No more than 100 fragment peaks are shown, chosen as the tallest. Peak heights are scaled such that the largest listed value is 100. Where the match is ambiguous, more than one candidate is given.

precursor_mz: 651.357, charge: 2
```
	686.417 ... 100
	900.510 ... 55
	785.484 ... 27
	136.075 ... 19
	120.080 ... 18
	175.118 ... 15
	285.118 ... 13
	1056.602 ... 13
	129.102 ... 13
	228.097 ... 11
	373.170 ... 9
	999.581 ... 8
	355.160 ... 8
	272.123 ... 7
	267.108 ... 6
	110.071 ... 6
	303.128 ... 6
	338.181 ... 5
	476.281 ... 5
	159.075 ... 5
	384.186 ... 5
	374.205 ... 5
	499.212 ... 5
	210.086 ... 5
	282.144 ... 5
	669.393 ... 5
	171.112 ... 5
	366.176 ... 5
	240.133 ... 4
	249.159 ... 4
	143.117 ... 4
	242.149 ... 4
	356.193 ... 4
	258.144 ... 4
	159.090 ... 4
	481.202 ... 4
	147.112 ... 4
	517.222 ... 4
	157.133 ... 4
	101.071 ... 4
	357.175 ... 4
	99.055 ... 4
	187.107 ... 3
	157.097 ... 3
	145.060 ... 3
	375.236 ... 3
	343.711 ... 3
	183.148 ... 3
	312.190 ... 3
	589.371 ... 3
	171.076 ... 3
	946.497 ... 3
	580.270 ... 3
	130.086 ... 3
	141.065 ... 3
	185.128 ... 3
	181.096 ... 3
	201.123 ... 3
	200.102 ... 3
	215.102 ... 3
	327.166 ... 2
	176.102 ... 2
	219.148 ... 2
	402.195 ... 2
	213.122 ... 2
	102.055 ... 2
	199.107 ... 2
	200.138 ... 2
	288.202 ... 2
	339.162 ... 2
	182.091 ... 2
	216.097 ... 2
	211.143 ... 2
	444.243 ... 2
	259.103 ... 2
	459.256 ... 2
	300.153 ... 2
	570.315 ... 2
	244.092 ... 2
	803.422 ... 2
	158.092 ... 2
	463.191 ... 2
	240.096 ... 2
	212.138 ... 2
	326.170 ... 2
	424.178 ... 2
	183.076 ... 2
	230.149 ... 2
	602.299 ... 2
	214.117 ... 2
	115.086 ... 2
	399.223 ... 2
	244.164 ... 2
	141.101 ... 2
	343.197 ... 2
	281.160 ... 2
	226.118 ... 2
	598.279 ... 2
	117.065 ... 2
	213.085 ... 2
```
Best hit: GSTGVDVPITSLR - 0.99
Theoretical neutral mass: 1300.6987 Da; Explained intensity: 64%; Bond coverage: 10 of 12; Protein: Coatomer subunit alpha (PHATRDRAFT_21929, B7G4Z7); Species: Phaeodactylum tricornutum; Neutral mass: 1300.699 Da
Interpreted peaks:
- a2, 117.065
- internal GV-CO, 129.102
- internal TG-H2O, 141.065
- b2, 145.060
- internal GV, 157.097
- y1-NH3, 158.092
- internal TG, 159.075
- y1, 175.118
- internal PI-CO, 183.148
- internal VD-CO, 187.107
- internal SL, 201.123
- internal PI, 211.143
- internal VD, 215.102
- b3-H2O, 228.097
- internal TGV-H2O, 240.133
- internal TGV, 258.144
- internal GVD, 272.123
- b4-H2O, 285.118
- y2, 288.202
- b4, 303.128
- internal PIT, 312.190
- y6++, 343.711
- internal TGVD, 373.170
- a5, 374.205
- y3, 375.236
- b5-H2O, 384.186
- internal PITS, 399.223
- b5, 402.195
- y4-NH3, 459.256
- y4, 476.281
- b6-H2O, 499.212
- b6, 517.222
- b7-H2O, 598.279
- y6-NH3, 669.393
- y6, 686.417
- y7, 785.484
- y8, 900.510
- y9, 999.581
- y10, 1056.602

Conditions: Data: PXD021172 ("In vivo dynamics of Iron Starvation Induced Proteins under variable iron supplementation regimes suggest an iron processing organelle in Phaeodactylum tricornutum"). Organism of origin: Phaeodactylum tricornutum. Conditions of this sample: material: cells. The protease here was trypsin. Instrument = Q Exactive Plus.